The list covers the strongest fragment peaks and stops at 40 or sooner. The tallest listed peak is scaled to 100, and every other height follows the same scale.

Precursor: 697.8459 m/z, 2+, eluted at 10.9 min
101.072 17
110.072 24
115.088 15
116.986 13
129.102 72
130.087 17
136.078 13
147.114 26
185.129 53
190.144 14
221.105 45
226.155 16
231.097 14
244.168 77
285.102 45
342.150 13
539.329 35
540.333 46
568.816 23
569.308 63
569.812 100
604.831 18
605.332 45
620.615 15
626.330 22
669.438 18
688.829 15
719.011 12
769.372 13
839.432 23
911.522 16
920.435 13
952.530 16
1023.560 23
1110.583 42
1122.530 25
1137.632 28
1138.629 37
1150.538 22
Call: M[Oxidation]HSAIVNYSTQK - 0.90
Chemical formula: C59H95N17O20S
Precursor error: +8.1 ppm
Share of listed intensity explained: 32%
Cleavages seen: 5 of 11
Protein's organism: Saccharomyces cerevisiae
Observed mass: 1393.677 Da
Ions assigned:
- 101.07: immonium Q
- 110.07: immonium H
- 129.10: y1-H2O
- 130.09: y1-NH3
- 136.08: immonium Y
- 147.11: y1
- 221.11: b2-CH4SO
- 285.10: b2
- 769.37: b7
- 839.43: y7
- 1023.56: y9
- 1110.58: y10

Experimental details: The sample material stems from Saccharomyces cerevisiae. Sample details: material: mitochondria; genotype: fmp40 deletion; method: Orbitrap Exploris 480, DDA positive mode. The protease used was trypsin. The fragmentation method was HCD.